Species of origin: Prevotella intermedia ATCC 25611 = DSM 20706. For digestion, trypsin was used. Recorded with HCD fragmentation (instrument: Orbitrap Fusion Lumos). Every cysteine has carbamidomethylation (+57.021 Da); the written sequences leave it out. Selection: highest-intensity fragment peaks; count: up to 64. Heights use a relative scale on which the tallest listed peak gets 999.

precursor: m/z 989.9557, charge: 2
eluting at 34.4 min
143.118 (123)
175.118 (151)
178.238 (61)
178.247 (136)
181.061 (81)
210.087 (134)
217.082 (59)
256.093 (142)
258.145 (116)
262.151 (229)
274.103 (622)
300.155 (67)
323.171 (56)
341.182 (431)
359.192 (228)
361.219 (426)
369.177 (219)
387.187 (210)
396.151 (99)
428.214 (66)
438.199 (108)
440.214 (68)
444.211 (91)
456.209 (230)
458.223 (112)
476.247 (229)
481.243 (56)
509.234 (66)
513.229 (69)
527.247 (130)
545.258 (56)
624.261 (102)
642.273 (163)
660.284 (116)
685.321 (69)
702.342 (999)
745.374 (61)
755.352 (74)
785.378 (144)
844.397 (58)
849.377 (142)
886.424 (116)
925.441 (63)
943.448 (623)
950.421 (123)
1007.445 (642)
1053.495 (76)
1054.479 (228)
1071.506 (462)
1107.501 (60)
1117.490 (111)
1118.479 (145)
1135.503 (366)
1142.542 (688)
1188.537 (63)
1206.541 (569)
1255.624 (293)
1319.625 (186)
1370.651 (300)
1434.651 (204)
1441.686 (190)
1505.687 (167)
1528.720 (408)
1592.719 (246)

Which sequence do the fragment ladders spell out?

With a charge of 2+, the precursor at m/z 989.9557 amounts to 1977.897 Da as a neutral molecule.

Reading the y ions from the C-terminus, with water plus a proton (19.018) as the start:
y1 175.118: +156.100 = R
y2 262.151: +87.033 = S
y3 361.219: +99.068 = V
y4 476.247: +115.028 = D
y6 702.342: +226.095 = a gap (could be E + P, in either order)
y7 849.377: +147.035 = M(+15.99)
y8 950.421: +101.044 = T
y9 1007.445: +57.024 = G
y10 1135.503: +128.058 = Q
y11 1206.541: +71.038 = A
y12 1319.625: +113.084 = L/I
y13 1434.651: +115.026 = D
y14 1505.687: +71.036 = A
y15 1592.719: +87.032 = S
Step from the final y ion to the whole peptide (MH+): 386.19 = a gap, left open

b ions read from the N-terminal end; the starting point is a proton (1.007):
b2 217.082: +216.075 = a gap (could be D + T, or E + S, in either order)
b3 274.103: +57.021 = G
b4 387.187: +113.084 = L/I
b6 545.258: +158.071 = a gap (could be A + S, or G + T, in either order)
b7 660.284: +115.026 = D
b9 844.397: +184.113 = a gap (could be A + L/I, in either order)

These steps get as far as [216.075]GLSADLAQGTM[Oxidation][226.095]DVSR, leaving the gaps open. Read L as L or I.

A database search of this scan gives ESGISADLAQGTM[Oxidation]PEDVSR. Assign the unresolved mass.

216.075: ES, 216.075 by calculation
226.095: PE, 226.095 by calculation
Calculated mass 1977.895 Da; observed 1977.897 Da.

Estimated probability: 0.99
Peak identities: 175.12: y1 | 217.08: b2 | 256.09: b3-18 | 258.15: SGI internal | 262.15: y2 | 274.10: b3 | 300.16: ADL internal | 359.19: a4 | 361.22: y3 | 369.18: b4-18 | 387.19: b4 | 428.21: DLAQ internal | 456.21: b5-18 | 476.25: y4 | 527.25: b6-18 | 545.26: b6 | 642.27: b7-18 | 660.28: b7 | 685.32: y6-17 | 702.34: y6 | 755.35: b8-18 | 785.38: y7-64 | 844.40: b9 | 849.38: y7 | 886.42: y8-64 | 925.44: y18^2 | 943.45: y9-64 | 950.42: y8 | 1007.45: y9 | 1071.51: y10-64 | 1117.49: y10-18 | 1118.48: y10-17 | 1135.50: y10 | 1142.54: y11-64 | 1188.54: y11-18 | 1206.54: y11 | 1255.62: y12-64 | 1319.63: y12 | 1370.65: y13-64 | 1434.65: y13 | 1441.69: y14-64 | 1505.69: y14 | 1528.72: y15-64 | 1592.72: y15